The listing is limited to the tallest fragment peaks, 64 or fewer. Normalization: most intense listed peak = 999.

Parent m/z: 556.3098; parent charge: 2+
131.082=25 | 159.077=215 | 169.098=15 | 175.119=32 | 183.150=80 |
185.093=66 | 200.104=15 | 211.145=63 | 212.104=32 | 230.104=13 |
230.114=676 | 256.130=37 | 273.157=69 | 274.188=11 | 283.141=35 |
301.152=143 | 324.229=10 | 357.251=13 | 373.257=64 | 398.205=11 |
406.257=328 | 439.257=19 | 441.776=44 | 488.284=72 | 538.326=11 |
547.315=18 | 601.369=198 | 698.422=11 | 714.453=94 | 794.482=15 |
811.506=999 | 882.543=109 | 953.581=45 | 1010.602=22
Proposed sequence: QDGLNLNPLK
Assignment confidence: 40%
Not ruled out: QTPSPDVVLR, probability 10%
Neutral mass: 1110.605 Da
Ion assignments, assuming the first: y3 at 357.251, y6 at 698.422, y7 at 811.506, y7(2+) at 406.257, y7-NH3 at 794.482
Another precursor seems to contribute: TGAAPIIDVVR [z=2] - b2 at 159.077, y1 at 175.119, b3 at 230.114, y2 at 274.188, b4 at 301.152, y3 at 373.257, b5 at 398.205, y4 at 488.284, y5 at 601.369, y6 at 714.453, y8 at 882.543, y9 at 953.581, y10 at 1010.602

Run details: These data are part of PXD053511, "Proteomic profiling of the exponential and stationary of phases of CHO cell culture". The sample was sourced from Cricetulus griseus. Experimental condition: strain: CHO-K1GS (non-antibody producing); material: cell pellet; medium: CD FortiCHO with 4 mM L-glutamine; treatment: cycloheximide before harvest; dose: 100 µg/ml for 5 min; time: 96 h (exponential phase). The digesting enzyme was trypsin. Tandem mass spectra were obtained on Orbitrap Eclipse by means of HCD fragmentation.